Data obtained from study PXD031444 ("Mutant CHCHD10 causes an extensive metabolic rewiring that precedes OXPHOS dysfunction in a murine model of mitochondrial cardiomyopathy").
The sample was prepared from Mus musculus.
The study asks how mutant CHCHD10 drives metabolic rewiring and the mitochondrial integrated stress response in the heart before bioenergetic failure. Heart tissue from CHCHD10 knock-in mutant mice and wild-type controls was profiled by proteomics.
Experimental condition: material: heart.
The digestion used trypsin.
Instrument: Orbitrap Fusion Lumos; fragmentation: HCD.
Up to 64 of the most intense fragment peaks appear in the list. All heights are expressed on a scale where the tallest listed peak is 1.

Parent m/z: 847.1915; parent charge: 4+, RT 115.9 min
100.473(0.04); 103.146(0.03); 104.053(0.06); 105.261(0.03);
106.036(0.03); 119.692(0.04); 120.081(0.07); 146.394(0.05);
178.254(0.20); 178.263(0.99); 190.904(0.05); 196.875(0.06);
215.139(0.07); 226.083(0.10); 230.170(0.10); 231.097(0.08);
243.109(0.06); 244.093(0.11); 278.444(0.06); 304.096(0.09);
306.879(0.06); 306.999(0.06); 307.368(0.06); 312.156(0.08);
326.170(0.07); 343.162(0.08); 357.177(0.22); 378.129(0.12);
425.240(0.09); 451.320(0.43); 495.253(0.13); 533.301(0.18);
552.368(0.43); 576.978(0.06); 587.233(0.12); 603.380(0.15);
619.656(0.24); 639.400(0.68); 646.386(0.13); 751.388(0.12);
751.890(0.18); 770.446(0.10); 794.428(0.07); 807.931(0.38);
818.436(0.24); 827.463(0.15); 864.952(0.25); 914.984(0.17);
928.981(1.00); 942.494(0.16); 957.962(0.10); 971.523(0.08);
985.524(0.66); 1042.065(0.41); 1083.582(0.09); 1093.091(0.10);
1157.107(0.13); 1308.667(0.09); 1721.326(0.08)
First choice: [TMTpro]-GGNIGDGGGAADRVINQILTEMDGMSTK[TMTpro]
Certainty: firm, 99%
Other possibilities: n/a
Modifications: a TMTpro tag on the N-terminus and a TMTpro tag on K28
Molecular formula: C128[13C]14H239N37[15N]4O49S2
Monoisotopic mass: 3384.7263 Da
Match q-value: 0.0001
Species: Mus musculus
Observed mass: 3384.737 Da
Stretches of unproven order: G1-N3, G5-D6, G7-V14, T20-E21
Peak annotations: 104.053 immonium M, 215.139 int LT, 231.097 int TE, 243.109 int NQ, 304.096 int MDG, 343.162 int IGDG, 451.320 y1, 533.301 b3, 552.368 y2, 639.400 y3, 646.386 b4, 751.388 b14(2+), 751.890 b14(2+) isotope, 770.446 y4, 807.931 b15(2+), 818.436 b6, 827.463 y5, 864.952 b16(2+), 928.981 b17(2+), 942.494 y6, 985.524 b18(2+), 1042.065 b19(2+), 1083.582 b20-18(2+), 1157.107 b21(2+), 1308.667 b24(2+)